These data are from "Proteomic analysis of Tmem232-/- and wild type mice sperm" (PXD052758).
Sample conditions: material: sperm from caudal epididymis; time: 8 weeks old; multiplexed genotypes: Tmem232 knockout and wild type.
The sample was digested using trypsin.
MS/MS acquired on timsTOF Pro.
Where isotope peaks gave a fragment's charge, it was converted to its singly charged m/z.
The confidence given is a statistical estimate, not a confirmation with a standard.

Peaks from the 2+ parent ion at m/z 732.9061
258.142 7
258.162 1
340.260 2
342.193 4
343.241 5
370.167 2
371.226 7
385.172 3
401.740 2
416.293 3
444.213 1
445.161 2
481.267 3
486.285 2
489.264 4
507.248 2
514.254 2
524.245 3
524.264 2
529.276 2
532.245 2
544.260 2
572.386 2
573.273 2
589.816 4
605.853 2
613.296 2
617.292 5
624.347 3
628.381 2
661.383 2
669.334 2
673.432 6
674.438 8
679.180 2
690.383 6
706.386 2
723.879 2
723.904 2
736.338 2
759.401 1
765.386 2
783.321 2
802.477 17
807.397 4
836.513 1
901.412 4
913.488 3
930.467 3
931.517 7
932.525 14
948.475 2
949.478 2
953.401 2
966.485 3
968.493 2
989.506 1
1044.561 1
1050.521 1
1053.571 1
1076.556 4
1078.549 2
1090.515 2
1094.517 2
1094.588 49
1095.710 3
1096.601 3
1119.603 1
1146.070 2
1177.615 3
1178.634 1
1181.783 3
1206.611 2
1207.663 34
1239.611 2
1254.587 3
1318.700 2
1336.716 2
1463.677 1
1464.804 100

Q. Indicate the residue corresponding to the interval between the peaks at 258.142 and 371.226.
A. For a gap of 113.084, the match is leucine or isoleucine (L/I), with residue mass 113.084.

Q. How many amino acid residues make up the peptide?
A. 13 residues.

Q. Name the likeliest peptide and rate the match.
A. SGLIYEETRGVLK
ID confidence: confident, 99%
Lower-ranked matches: -

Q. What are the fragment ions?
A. 572.386 y5+, 673.432 y6+, 802.477 y7+, 401.740 y7++, 931.517 y8+, 1094.588 y9+, 1207.663 y10+, 258.142 b3+, 371.226 b4+, 1318.700 b12+, 1076.556 y9-H2O+, 723.904 parent-H2O++, 1464.804 parent+